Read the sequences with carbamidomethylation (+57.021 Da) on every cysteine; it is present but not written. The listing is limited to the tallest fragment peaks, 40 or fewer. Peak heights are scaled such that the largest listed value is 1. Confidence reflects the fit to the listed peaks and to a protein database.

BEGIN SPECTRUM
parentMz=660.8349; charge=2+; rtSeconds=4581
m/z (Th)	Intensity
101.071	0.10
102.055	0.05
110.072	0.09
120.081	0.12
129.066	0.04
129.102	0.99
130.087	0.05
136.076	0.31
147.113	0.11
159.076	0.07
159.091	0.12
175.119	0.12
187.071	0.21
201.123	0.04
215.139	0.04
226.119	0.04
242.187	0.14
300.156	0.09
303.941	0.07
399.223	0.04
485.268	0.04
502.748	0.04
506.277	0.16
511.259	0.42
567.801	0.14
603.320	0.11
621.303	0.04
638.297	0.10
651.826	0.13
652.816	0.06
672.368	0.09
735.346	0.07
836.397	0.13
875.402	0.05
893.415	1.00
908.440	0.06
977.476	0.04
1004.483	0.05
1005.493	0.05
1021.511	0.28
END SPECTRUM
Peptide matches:
- DALKGTNDSLMR (0.99)
PTMs: none | Intensity explained: 57% | Bond coverage: 9 of 11 | Taxon: Mus musculus | Precursor neutral mass: 1319.655 Da | Order taken from the database: S9-M11
Fragment ions: 159.08 a2; 175.12 y1; 187.07 b2; 201.12 int. SL; 242.19 int. LK; 300.16 b3; 485.27 b5; 502.75 y9-NH3²⁺; 506.28 y4; 511.26 y9²⁺; 567.80 y10²⁺; 603.32 y11²⁺; 621.30 y5; 651.83 p-H2O²⁺; 735.35 y6; 836.40 y7; 875.40 y8-H2O; 893.42 y8; 1004.48 y9-NH3; 1005.49 y9-NH3 isotope; 1021.51 y9

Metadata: The sample analysed here came from Mus musculus. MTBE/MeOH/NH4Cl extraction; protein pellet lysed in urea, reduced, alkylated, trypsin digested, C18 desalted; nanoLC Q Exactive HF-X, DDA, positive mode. The sample: genotype: wild type; health: healthy. Proteins were cut into peptides with trypsin. The spectra come from Q Exactive HF-X, and fragmentation was by HCD.